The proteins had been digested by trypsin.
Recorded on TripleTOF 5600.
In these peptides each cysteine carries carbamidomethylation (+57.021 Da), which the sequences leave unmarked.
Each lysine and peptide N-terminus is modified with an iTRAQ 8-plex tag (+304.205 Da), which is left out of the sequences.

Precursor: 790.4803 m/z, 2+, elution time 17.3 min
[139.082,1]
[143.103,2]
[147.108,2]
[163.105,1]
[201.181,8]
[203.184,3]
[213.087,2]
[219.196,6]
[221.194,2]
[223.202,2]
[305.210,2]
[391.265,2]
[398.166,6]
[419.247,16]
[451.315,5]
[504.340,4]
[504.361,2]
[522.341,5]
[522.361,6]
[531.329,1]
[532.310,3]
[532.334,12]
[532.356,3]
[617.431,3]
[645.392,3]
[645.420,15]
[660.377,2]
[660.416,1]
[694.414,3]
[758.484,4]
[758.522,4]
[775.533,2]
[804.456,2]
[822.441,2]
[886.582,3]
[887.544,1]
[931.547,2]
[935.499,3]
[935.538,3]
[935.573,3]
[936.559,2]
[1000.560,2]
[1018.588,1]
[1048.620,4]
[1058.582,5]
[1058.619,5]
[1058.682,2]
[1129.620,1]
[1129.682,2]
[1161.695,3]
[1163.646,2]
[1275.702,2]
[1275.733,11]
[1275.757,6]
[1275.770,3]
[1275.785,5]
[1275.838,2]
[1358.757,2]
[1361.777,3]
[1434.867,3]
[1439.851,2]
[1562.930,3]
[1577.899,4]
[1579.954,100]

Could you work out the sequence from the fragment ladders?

The precursor, m/z 790.4803 with charge state 2+, has neutral mass 1578.946 Da.

y series, read from the C-terminus, beginning at water plus a proton (19.018):
y1 451.315: +432.297 = K(+304.21)
y2 522.361: +71.046 = A
y4 694.414: +172.053 = a gap that fits D + G (order open)
y6 935.538: +241.124 = a gap that fits L/I + Q (order open)
y7 1048.620: +113.082 = L/I
y8 1161.695: +113.075 = L/I
Step from the final y ion to the whole peptide (MH+): 418.26 = N with the terminal +304.21

Beginning at a proton (1.007), read the b ions from the N-terminus:
b1 419.247: +418.240 = N with the terminal +304.21
b2 532.334: +113.087 = L/I
b3 645.420: +113.086 = L/I
b4 758.522: +113.102 = L/I
b5 886.582: +128.060 = Q
b7 1058.619: +172.037 = a gap that fits D + G (order open)
Whole peptide (MH+, less water) minus the last b ion: 503.32 = a gap that fits A + K(+304.21) (order open)

Combined: NLLLQ(172.037 Da)AK. These steps give only the mass of each gap. L stands for leucine or isoleucine, which have the same mass.

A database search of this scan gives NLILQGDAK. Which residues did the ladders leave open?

Gap 172.037 -> GD (172.048)
Whole peptide: calculated 1578.955 Da, measured 1578.946.

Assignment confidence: 0.99
Fragment matches: 305.210 -> whole tag; 391.265 -> a1; 419.247 -> b1; 451.315 -> y1; 504.340 -> a2; 522.361 -> y2; 532.334 -> b2; 617.431 -> a3; 645.420 -> b3; 694.414 -> y4; 758.522 -> b4; 804.456 -> y5-18; 822.441 -> y5; 886.582 -> b5; 935.538 -> y6; 1048.620 -> y7; 1058.619 -> b7; 1161.695 -> y8; 1579.954 -> parent